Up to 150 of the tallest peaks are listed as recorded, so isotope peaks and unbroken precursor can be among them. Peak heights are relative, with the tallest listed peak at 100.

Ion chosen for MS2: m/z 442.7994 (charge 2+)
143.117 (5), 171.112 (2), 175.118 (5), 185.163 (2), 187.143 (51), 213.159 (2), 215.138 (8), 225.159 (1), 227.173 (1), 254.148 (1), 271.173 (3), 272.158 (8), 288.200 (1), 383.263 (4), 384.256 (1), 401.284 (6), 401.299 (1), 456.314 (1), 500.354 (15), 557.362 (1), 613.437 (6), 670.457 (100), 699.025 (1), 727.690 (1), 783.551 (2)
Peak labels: 175.118 = y1 +R, 288.200 = y2 +L, 401.284 = y3 +L, 500.354 = y4 +V, 613.437 = y5 +L, 670.457 = y6 +G, 215.138 = b2 +TL, 272.158 = b3 +G, 271.173 = y2-NH3, 384.256 = y3-NH3, 254.148 = b3-H2O, 187.143 = a2, 143.117 = internal LG-CO, 171.112 = internal LG, 185.163 = internal LV-CO, 213.159 = internal LV, 227.173 = internal LL, 383.263 = internal LGLV
Matches: {"TLGLVLLR": "near certain, 99%"}
Mods: none | Molecular formula: C41H77N11O10 | Calculated monoisotopic mass: 883.5855 Da | Precursor mass error: -1.4 ppm | Neutral mass: 883.584 Da

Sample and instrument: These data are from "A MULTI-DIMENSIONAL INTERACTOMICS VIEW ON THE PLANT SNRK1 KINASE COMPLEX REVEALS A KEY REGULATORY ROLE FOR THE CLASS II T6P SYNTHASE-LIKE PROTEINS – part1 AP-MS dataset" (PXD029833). The specimen is from Arabidopsis thaliana. The protease used was trypsin.